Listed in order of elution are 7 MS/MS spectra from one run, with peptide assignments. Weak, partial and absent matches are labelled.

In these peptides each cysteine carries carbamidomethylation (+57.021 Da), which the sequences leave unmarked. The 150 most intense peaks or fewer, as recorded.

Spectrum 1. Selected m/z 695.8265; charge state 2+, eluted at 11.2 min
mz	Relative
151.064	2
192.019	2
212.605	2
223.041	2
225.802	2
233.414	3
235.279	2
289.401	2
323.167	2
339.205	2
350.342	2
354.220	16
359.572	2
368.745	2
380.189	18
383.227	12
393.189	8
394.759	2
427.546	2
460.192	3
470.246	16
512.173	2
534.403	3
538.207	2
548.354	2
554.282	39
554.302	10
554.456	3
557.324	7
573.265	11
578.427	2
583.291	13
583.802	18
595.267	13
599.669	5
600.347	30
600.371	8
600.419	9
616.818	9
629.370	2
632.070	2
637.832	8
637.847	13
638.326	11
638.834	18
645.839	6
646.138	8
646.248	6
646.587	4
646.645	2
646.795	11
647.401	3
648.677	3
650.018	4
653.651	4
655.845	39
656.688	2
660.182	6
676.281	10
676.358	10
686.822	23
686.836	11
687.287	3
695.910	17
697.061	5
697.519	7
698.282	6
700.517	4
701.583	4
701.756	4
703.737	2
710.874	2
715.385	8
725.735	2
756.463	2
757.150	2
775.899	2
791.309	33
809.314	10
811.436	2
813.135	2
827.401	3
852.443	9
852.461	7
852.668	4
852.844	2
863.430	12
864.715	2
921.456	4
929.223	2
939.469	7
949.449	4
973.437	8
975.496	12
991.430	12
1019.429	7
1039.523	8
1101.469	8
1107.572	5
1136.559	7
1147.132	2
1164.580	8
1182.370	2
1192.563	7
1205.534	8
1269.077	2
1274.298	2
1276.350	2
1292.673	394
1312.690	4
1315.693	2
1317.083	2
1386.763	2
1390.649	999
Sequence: KGSVS[Phospho]HDTVQPR - tentative; else KGS[Phospho]VSHDTVQPR - doubtful
Protein match: RalBP1-associated Eps domain-containing protein 1 (REPS1, Q96D71)
Assigned peaks under the best match: 354.220 (b4-H2O); 554.282 (y10-H3PO4^2); 600.347 (y5); 676.281 (b6); 686.822 (parent-H2O^2); 715.385 (y6); 791.309 (b7); 852.443 (y7); 921.456 (y8-H3PO4); 991.430 (b9); 1019.429 (y8); 1101.469 (b10-H2O); 1107.572 (y10-H3PO4); 1164.580 (y11-H3PO4); 1205.534 (y10); 1390.649 (parent)

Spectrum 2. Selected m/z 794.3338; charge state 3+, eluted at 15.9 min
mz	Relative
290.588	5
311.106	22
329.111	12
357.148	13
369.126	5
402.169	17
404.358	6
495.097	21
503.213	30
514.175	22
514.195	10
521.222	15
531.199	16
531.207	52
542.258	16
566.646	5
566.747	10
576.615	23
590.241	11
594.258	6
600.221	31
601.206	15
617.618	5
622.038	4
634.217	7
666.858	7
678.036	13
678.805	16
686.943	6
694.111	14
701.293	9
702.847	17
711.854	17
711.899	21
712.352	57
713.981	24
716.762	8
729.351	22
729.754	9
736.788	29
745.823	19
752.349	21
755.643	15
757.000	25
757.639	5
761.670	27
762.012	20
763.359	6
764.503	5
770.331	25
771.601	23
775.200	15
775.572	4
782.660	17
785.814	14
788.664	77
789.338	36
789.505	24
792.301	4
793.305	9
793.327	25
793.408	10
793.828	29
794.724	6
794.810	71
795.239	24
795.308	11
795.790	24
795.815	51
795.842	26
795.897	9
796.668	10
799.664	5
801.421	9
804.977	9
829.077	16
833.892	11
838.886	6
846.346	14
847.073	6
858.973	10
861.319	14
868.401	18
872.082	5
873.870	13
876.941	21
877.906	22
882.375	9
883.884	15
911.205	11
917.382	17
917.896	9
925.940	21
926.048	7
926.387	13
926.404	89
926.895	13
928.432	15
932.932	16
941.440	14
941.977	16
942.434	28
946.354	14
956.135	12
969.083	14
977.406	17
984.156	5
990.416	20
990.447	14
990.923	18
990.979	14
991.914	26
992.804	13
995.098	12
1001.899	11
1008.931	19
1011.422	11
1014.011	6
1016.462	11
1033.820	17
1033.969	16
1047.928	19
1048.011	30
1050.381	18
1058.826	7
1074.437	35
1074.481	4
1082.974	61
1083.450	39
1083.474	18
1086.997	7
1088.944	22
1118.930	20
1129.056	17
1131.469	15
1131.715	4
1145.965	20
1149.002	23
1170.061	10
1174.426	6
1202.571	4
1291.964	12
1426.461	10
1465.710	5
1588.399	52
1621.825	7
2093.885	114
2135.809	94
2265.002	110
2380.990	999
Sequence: TDANESSSS[Phospho]PEIRDQHADDVK - tentative; else TDANES[Phospho]SSSPEIRDQHADDVK - doubtful; else TDANESS[Phospho]SSPEIRDQHADDVK - doubtful; else TDANESSS[Phospho]SPEIRDQHADDVK - doubtful
Protein match: Lethal(3)malignant brain tumor-like protein 3 (L3MBTL3, Q96JM7)
Assigned peaks under the best match: 402.169 (b4); 503.213 (a5); 514.175 (b5-NH3); 531.207 (b5); 542.258 (y9^2); 600.221 (b6-H2O); 601.206 (b6-NH3); 678.805 (b13-H3PO4^2); 702.847 (y12-H2O^2); 711.854 (y12^2); 761.670 (parent-H3PO4^3); 788.664 (parent-NH3^3); 792.301 (b8); 838.886 (y14^2); 861.319 (b9-H3PO4); 873.870 (y15-NH3^2); 882.375 (y15^2); 917.382 (y16-NH3^2); 941.440 (y17-H3PO4^2); 990.416 (y17^2); 990.923 (y17^2 isotope); 1001.899 (b18-H2O^2); 1033.969 (y19-H3PO4^2); 1074.437 (y19-NH3^2); 1082.974 (y19^2); 1083.474 (y19^2 isotope); 1131.469 (y20-H2O^2); 2093.885 (y18); 2135.809 (b19); 2380.990 (parent)

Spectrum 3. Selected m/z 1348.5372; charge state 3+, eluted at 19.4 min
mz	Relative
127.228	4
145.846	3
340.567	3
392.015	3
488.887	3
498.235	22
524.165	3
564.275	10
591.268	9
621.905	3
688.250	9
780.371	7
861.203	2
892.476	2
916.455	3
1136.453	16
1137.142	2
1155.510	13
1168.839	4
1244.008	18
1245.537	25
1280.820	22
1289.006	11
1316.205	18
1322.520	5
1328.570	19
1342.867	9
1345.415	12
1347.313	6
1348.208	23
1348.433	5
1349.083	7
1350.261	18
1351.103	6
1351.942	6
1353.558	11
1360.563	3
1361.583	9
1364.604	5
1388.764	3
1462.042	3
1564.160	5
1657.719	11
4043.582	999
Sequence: LHSAEQDADDEAADDTDDTSSVTSS[Phospho]ASSTTSSQSGSGTSR - doubtful; else LHSAEQDADDEAADDTDDTSSVTS[Phospho]SASSTTSSQSGSGTSR - doubtful; else LHSAEQDADDEAADDTDDTSSVTSSAS[Phospho]STTSSQSGSGTSR - doubtful; else LHSAEQDADDEAADDTDDTSSVTSSASS[Phospho]TTSSQSGSGTSR - doubtful
Assigned peaks under the best match: 564.275 (y6); 1136.453 (b22-NH3^2); 1155.510 (y12); 1342.867 (parent-NH3^3); 1353.558 (b13); 1657.719 (y18-H3PO4); 4043.582 (parent)

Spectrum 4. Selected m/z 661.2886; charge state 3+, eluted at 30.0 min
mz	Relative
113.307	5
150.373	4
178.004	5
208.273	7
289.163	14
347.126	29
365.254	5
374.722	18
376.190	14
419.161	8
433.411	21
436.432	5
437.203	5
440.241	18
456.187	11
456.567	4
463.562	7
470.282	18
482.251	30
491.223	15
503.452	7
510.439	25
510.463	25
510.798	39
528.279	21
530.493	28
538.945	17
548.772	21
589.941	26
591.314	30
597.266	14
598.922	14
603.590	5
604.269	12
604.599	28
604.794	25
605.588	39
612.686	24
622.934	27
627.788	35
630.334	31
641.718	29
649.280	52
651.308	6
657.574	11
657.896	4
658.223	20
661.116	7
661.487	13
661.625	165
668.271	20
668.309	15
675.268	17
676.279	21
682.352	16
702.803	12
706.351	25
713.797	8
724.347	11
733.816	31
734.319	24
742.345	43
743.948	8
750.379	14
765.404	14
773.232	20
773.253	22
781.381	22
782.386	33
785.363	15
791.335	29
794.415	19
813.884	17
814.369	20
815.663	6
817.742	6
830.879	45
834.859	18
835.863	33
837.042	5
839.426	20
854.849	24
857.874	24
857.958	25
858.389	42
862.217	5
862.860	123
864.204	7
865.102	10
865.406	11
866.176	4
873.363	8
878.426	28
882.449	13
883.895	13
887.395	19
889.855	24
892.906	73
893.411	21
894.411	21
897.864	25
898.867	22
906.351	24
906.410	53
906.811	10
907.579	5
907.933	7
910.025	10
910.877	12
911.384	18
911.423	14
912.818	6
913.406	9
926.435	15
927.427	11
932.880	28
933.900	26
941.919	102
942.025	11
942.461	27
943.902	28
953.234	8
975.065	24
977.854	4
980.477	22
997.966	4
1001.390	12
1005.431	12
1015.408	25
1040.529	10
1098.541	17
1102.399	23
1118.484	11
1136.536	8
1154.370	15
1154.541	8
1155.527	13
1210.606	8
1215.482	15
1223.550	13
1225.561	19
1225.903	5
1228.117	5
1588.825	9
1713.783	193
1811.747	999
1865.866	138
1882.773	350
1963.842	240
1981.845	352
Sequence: VASGSDLHLTDIDS[Phospho]DSNR - fairly confident
PTMs: phosphorylation on S14
Formula: C76H125N24O36P
Error: +0.7 ppm
Matched intensity: 47%
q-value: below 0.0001
Protein match: Unconventional myosin-XVIIIa (MYO18A, Q92614)
Assigned peaks: 289.163 (y2); 376.190 (y3); 482.251 (b10-H2O^2); 491.223 (y4); 548.772 (b11^2); 627.788 (y11-H3PO4^2); 658.223 (y5); 668.271 (y11-NH3^2); 675.268 (y6-H3PO4); 773.253 (y6); 785.363 (y14-H3PO4^2); 813.884 (y15-H3PO4^2); 862.860 (y15^2); 892.906 (y17-H3PO4^2); 893.411 (y17-H3PO4^2 isotope); 897.864 (y16-NH3^2); 932.880 (y17-H2O^2); 1102.399 (y9); 1215.482 (y10); 1713.783 (y16-H3PO4); 1811.747 (y16); 1882.773 (y17); 1981.845 (parent)

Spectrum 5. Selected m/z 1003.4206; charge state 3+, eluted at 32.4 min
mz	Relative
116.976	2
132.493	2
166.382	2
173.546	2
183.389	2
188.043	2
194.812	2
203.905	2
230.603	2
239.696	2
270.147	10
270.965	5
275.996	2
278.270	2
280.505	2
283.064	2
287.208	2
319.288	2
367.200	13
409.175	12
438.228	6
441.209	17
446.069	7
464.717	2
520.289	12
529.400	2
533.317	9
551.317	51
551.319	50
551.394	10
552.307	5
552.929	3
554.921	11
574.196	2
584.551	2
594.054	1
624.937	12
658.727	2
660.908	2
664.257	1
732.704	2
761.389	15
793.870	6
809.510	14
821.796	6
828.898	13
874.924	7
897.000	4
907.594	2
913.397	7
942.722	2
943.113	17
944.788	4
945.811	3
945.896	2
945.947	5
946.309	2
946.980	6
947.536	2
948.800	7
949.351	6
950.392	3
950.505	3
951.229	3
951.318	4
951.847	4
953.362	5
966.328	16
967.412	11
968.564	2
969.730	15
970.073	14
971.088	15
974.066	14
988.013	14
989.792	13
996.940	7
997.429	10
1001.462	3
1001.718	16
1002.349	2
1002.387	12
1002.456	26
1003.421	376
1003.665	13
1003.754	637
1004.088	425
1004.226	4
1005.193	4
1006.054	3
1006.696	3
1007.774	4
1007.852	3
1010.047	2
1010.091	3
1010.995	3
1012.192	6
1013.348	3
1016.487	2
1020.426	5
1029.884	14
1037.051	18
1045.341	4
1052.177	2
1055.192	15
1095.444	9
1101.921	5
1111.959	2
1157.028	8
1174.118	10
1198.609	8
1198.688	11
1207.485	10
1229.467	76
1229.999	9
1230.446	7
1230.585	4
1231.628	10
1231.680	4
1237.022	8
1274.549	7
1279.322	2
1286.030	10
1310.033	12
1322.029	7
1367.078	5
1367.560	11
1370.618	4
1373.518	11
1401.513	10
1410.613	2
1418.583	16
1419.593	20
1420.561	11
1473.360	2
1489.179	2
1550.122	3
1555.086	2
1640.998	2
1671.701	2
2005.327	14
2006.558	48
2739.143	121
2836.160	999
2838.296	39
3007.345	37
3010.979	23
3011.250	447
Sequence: TAPPALPTGYDSEEEEESRPMS[Phospho]YDEK - doubtful; else TAPPALPTGYDSEEEEES[Phospho]RPMSYDEK - doubtful; else TAPPALPTGYDSEEEEESRPMSY[Phospho]DEK - doubtful; else TAPPALPTGY[Phospho]DSEEEEESRPMSYDEK - doubtful
Assigned peaks under the best match: 270.147 (b3); 367.200 (b4); 551.319 (b6); 1003.421 (parent^3); 1003.754 (parent^3 isotope); 1004.088 (parent^3 2nd isotope); 1229.467 (y20^2); 1237.022 (y21-H3PO4^2); 1418.583 (y24^2); 2836.160 (y24)

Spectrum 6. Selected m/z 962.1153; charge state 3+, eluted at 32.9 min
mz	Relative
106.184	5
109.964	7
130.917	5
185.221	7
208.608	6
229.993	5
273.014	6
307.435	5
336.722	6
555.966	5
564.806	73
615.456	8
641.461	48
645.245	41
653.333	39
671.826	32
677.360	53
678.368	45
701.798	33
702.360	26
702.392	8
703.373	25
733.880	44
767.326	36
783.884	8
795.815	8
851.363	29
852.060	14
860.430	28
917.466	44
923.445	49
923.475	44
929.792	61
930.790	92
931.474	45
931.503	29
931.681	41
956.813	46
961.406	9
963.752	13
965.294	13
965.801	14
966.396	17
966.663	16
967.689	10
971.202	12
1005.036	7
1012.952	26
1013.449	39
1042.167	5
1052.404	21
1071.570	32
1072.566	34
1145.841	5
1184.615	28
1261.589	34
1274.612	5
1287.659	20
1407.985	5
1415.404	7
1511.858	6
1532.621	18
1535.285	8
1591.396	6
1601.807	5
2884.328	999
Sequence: SEEETS[Phospho]PLVTHQNPAGPVASAPELESK - tentative; else S[Phospho]EEETSPLVTHQNPAGPVASAPELESK - doubtful; else SEEET[Phospho]SPLVTHQNPAGPVASAPELESK - doubtful
Protein match: Neutral amino acid transporter A (SLC1A4, P43007)
Assigned peaks under the best match: 645.245 (b6-H3PO4); 702.360 (y6); 733.880 (y15^2); 860.430 (y8); 931.474 (y9); 1012.952 (b19^2); 1013.449 (b19^2 isotope); 1052.404 (b9); 1071.570 (y21^2); 1184.615 (y12); 1261.589 (b24^2); 1532.621 (b13); 2884.328 (parent)

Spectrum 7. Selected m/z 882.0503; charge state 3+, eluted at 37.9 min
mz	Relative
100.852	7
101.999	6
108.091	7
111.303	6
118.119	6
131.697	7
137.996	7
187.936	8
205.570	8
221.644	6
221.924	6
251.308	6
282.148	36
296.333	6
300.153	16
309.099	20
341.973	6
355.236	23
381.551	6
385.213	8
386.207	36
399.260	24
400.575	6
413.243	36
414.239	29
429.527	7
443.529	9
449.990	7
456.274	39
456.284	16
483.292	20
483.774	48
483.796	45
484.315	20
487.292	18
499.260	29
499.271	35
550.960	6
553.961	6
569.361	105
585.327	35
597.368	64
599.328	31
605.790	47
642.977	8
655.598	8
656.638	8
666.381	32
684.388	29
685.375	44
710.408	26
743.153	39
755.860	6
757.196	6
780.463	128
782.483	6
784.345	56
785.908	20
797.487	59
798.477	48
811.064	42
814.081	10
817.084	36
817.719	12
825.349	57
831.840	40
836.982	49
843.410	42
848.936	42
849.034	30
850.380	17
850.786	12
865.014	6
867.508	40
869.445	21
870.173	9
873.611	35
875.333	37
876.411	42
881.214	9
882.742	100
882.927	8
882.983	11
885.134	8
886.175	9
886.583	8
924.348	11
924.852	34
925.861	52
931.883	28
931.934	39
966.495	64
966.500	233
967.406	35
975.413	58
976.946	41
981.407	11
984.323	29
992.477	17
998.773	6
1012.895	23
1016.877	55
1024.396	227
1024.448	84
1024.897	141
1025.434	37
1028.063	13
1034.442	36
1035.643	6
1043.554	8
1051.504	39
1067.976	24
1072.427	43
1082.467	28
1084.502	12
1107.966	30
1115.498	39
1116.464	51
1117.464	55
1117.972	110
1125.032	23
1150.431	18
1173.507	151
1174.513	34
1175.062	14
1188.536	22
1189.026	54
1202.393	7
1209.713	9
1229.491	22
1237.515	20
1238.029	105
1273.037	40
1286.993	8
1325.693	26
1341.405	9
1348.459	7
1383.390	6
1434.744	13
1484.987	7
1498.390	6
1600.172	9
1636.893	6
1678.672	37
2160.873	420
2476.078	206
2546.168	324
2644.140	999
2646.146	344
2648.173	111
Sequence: VAELALSLSS[Phospho]TS[Phospho]DDEPPSSVSHGAK - tentative; else VAELALSLSS[Phospho]T[Phospho]SDDEPPSSVSHGAK - doubtful; else VAELALSLSST[Phospho]S[Phospho]DDEPPSSVSHGAK - doubtful; else VAELALSLS[Phospho]STS[Phospho]DDEPPSSVSHGAK - doubtful
Protein match: Cap-specific mRNA (nucleoside-2'-O-)-methyltransferase 1 (CMTR1, Q8N1G2)
Assigned peaks under the best match: 282.148 (b3-H2O); 300.153 (b3); 413.243 (b4); 499.260 (y5); 569.361 (a6); 597.368 (b6); 605.790 (y12^2); 666.381 (b7-H2O); 684.388 (b7); 685.375 (y7); 797.487 (b8); 825.349 (y23^3); 831.840 (y16-H3PO4^2); 849.034 (y24^3); 869.445 (y9); 924.348 (y17^2); 931.883 (y18-H3PO4^2); 966.500 (y10); 975.413 (y19-H3PO4^2); 1024.396 (y19^2); 1024.897 (y19^2 isotope); 1051.504 (b10); 1072.427 (y20-NH3^2); 1107.966 (y21-NH3^2); 1116.464 (y21^2); 1188.536 (y23-H3PO4^2); 1237.515 (y23^2); 1273.037 (y24^2); 1678.672 (b15); 2160.873 (y20); 2644.140 (parent)

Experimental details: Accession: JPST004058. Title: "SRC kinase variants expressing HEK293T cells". Species sampled: Homo sapiens. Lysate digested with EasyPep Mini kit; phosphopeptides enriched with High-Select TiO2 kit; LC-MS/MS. Experimental condition: strain: HEK293T; material: cell lysate; extract: TiO2 phosphopeptide enrichment; genotype: GFP only (control). The proteins had been digested by trypsin.